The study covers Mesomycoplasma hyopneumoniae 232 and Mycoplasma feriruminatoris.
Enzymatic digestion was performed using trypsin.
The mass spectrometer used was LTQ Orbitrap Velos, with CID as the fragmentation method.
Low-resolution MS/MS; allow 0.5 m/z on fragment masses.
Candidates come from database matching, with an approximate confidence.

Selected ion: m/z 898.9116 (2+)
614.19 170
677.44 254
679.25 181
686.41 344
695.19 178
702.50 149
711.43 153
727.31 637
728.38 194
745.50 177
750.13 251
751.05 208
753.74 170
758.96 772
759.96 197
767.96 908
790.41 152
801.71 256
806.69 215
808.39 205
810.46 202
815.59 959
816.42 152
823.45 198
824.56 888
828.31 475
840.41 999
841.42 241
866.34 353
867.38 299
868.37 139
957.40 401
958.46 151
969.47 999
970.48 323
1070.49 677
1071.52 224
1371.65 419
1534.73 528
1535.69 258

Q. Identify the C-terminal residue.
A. M, methionine.

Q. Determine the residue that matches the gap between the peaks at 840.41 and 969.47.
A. Spacing 129.06 -> glutamate (E), residue mass 129.04.

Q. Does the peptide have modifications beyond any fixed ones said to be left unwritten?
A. No, none.

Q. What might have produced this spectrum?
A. NHTNFLLETGDEYLM, 99%

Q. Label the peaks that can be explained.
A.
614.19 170 b5+
677.44 254 unassigned
679.25 181 unassigned
686.41 344 b12++
695.19 178 unassigned
702.50 149 unassigned
711.43 153 unassigned
727.31 637 y6+ or b6+
728.38 194 unassigned
745.50 177 unassigned
750.13 251 unassigned
751.05 208 unassigned
753.74 170 unassigned
758.96 772 unassigned
759.96 197 unassigned
767.96 908 b13++
790.41 152 unassigned
801.71 256 unassigned
806.69 215 unassigned
808.39 205 unassigned
810.46 202 unassigned
815.59 959 unassigned
816.42 152 unassigned
823.45 198 b7-NH3+
824.56 888 b14++
828.31 475 y7+
840.41 999 b7+
841.42 241 b7+ M+1
866.34 353 unassigned
867.38 299 unassigned
868.37 139 unassigned
957.40 401 y8+
958.46 151 y8+ M+1
969.47 999 b8+
970.48 323 b8+ M+1
1070.49 677 y9+
1071.52 224 y9+ M+1
1371.65 419 b12+
1534.73 528 b13+
1535.69 258 b13+ M+1

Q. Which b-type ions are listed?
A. b5, b7, b8, b12, b13 and b14.

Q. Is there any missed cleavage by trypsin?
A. No.

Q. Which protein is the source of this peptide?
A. Phosphoenolpyruvate-protein phosphotransferase (ptsI, Q600I5, Mesomycoplasma hyopneumoniae), residues 113 to 127.